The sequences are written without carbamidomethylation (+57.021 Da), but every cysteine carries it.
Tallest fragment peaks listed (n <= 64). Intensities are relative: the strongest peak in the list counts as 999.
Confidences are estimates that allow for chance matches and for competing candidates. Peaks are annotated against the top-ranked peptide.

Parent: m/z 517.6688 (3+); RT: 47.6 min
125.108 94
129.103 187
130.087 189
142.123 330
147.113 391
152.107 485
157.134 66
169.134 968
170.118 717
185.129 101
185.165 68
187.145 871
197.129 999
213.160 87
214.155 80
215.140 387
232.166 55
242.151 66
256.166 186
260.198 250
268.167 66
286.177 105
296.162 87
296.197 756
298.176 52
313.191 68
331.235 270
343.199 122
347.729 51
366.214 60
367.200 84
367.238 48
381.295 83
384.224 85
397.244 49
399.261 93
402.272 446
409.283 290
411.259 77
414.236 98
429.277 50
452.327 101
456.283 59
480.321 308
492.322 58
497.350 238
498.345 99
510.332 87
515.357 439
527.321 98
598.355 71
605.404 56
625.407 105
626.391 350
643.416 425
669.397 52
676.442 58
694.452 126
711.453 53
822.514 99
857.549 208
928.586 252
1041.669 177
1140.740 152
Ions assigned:
- 147.113: y1+ +K
- 260.198: y2+ +L
- 331.235: y3+ +A
- 402.272: y4+ +A
- 515.357: y5+ +L
- 643.416: y6+ +Q
- 857.549: y7+ +K[+86.0368]
- 429.277: y7++
- 928.586: y8+ +A
- 1041.669: y9+ +L
- 1140.740: y10+ +V
- 215.140: b2+ +LT
- 411.259: b4+ +PV
- 510.332: b5+ +V
- 694.452: b7+ +LA
- 129.103: y1-H2O+
- 130.087: y1-NH3+
- 626.391: y6-NH3+
- 456.283: y8-NH3++
- 197.129: b2-H2O+
- 492.322: b5-H2O+
- 605.404: b6-H2O+
- 676.442: b7-H2O+
- 187.145: a2+
- 157.134: int(LA-CO)
- 185.129: int(LA)
- 185.165: int(VL-CO)
- 213.160: int(VL)
- 214.155: int(QL-CO)
- 242.151: int(QL)
- 256.166: int(LAA)
- 286.177: int(AK[+86.0368])
- 296.197: int(PVV)
- 298.176: int(TPV)
- 343.199: int(K[+86.0368]Q)
- 384.224: int(QLAA)
- 397.244: int(TPVV)
- 399.261: int(LAK[+86.0368])
- 409.283: int(PVVL)
- 414.236: int(AK[+86.0368]Q)
- 480.321: int(PVVLA)
- 527.321: int(LAK[+86.0368]Q)
Putative peptide: LTPVVLAK[+86.0368]QLAALK, probability 90%
Mods: hydroxyisobutyrylation on K8; Elemental formula: C73H131N17O19; Intensity explained: 70%; Cleavages seen: 11 of 13; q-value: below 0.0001; Organism: Mus musculus; Neutral mass: 1549.985 Da; Residues the ladder does not order: L1-T2, P3-V4

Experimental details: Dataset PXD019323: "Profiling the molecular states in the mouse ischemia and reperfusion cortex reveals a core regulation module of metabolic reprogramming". Sample organism: Mus musculus. The proteins had been digested by trypsin. Fragmentation: HCD; instrument: Q Exactive Plus.